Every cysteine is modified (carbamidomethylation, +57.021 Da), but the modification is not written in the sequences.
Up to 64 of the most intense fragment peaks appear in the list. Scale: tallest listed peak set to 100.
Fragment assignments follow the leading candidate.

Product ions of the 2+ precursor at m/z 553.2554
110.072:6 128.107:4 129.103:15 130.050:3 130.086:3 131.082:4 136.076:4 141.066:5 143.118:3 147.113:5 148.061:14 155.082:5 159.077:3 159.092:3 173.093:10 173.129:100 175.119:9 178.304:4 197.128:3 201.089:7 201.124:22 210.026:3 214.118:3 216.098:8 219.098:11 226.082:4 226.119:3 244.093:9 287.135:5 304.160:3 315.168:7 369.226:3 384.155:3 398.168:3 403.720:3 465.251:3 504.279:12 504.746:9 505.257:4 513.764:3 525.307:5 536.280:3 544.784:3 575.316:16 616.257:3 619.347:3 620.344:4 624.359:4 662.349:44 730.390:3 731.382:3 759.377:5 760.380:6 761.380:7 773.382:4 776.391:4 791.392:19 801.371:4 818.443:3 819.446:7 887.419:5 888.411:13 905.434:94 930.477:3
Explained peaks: y1 at 148.061, y2 at 219.098, y9 at 905.434, b2 at 201.089, b6 at 616.257, b9 at 887.419, y1-H2O at 130.050, y8-NH3 at 801.371, y9-NH3 at 888.411, b4-H2O at 398.168, a2 at 173.093, int(SQA) at 287.135
Possible identities:
1) AESQAEVATAE (90%)
Matched intensity: 29%
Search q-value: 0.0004

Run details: enzyme=trypsin. Instrument: Orbitrap Fusion Lumos (fragmentation by HCD).